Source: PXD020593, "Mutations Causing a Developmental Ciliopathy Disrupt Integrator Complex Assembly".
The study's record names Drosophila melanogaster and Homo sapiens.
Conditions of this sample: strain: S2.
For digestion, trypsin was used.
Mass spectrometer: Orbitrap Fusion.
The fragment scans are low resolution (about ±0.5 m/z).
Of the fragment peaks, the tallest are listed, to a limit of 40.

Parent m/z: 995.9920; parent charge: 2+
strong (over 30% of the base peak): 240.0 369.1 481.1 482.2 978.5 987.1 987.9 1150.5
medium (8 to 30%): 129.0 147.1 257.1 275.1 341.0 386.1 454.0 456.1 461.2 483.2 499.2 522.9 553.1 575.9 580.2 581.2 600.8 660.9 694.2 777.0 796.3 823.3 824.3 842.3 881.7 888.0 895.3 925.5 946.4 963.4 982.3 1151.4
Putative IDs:
1) QQELVNEPAGEGYDSVKK (confident)
Modified residues: none; Chemical formula: C85H135N23O32; Theoretical neutral mass: 1989.9643 Da; Precursor error: +2.6 ppm; Share of listed intensity explained: 75%; Backbone bonds with an ion: 9 of 17; Organism: Drosophila melanogaster; Neutral mass: 1989.969 Da
Ion assignments: 987.1: parent-H2O²⁺, 1150.5: y11, 369.1: b3-NH3, 482.2: b4-NH3, 481.1: b4-H2O, 987.9: parent-NH3²⁺, 240.0: b2-NH3, 386.1: b3, 1151.4: y11+i, 796.3: y7, 824.3: b7-NH3, 982.3: y9, 257.1: y2-H2O or b2, 694.2: b6-H2O, 499.2: b4, 275.1: y2, 129.0: y1-H2O, 461.2: y4, 575.9: y11²⁺, 581.2: b5-NH3, 823.3: b7-H2O, 925.5: y8, 580.2: b5-H2O, 147.1: y1